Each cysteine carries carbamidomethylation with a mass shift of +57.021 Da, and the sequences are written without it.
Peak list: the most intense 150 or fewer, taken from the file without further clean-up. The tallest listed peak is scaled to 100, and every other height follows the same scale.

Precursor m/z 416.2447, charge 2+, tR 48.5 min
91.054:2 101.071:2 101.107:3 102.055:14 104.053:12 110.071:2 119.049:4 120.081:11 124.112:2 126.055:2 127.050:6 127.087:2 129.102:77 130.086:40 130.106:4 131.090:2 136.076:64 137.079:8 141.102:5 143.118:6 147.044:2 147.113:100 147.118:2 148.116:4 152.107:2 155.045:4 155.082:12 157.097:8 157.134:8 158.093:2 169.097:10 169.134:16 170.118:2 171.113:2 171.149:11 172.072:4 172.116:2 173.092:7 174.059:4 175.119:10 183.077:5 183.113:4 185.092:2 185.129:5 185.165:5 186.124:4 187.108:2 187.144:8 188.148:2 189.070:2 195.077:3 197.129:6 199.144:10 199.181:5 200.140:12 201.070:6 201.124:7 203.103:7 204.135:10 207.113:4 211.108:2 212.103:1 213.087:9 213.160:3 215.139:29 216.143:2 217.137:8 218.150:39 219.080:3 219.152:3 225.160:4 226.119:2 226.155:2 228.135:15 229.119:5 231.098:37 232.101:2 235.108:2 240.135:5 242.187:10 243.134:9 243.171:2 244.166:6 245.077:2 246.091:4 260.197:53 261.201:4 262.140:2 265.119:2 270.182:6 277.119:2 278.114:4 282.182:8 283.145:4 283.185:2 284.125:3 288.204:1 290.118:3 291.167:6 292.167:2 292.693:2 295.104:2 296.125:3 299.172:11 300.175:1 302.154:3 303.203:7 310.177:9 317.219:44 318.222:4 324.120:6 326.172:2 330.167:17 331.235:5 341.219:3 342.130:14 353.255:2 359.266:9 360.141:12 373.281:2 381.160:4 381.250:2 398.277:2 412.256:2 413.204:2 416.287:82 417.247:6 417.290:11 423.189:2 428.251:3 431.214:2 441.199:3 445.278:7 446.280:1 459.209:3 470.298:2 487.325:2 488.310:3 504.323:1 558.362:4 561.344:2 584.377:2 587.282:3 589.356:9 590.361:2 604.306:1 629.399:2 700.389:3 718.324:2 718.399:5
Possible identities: {"LETEVLK": 0.99}
Modifications: none
Precursor error: -0.1 ppm
Share of listed intensity explained: 35%
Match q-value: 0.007
Fragment ions: 147.113 = y1 +K, 260.197 = y2 +L, 359.266 = y3 +V, 488.310 = y4 +E, 589.356 = y5 +T, 718.399 = y6 +E, 243.134 = b2 +LE, 129.102 = y1-18, 130.086 = y1-17, 242.187 = y2-18, 243.171 = y2-17, 470.298 = y4-18, 700.389 = y6-18, 326.172 = b3-18, 215.139 = a2, 330.167 = internal TEV, 342.130 = internal ETE-18, 360.141 = internal ETE, 459.209 = internal ETEV, 101.107 = imm K, 102.055 = imm E, 130.106 = y1-18+i, 131.090 = y1-17+i, 148.116 = y1+i, 216.143 = a2+i, 261.201 = y2+i, 590.361 = y5+i

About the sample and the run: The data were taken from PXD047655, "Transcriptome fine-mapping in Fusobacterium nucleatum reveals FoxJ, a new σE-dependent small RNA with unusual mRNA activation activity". Material from Fusobacterium nucleatum subsp. nucleatum ATCC 23726 was analysed. Experimental condition: strain: ATCC 23726; material: cells; genome: NZ_CP028109.1. Enzymatic digestion was performed using trypsin. Instrument used: Orbitrap Fusion. Fragmentation used: HCD.